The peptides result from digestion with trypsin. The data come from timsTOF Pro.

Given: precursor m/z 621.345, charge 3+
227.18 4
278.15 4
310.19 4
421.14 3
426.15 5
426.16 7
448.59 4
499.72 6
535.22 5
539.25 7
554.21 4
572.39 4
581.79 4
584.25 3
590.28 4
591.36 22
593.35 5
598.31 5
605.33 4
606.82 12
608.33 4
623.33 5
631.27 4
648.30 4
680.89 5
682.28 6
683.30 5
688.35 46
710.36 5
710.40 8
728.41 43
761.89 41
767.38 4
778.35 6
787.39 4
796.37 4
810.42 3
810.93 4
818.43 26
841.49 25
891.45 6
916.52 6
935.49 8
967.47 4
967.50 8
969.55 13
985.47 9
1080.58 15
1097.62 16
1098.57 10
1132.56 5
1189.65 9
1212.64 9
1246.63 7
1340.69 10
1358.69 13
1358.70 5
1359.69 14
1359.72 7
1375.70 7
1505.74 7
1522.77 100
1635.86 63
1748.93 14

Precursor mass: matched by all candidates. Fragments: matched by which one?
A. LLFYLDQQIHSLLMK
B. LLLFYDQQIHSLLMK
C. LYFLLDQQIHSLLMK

Best fit: B

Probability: 99%
Ions assigned: y12 1522.77, y13 1635.86, y11++ 688.35, y6 728.41, y12++ 761.89, y13++ 818.43, y7 841.49, y5 591.36, y9 1097.62, y9-NH3 1080.58, y11-NH3 iso1 1359.69, y14 1748.93, y11-NH3 1358.69, y8 969.55, y10++ 606.82, b11-H2O 1340.69, y10 1212.64, y6-H2O 710.40, internal-FYD 426.16, internal-LFYD 539.25, y11 1375.70, y12-NH3 1505.74, b11 1358.70, y10-NH3++ 598.31, y2 278.15, b2 227.18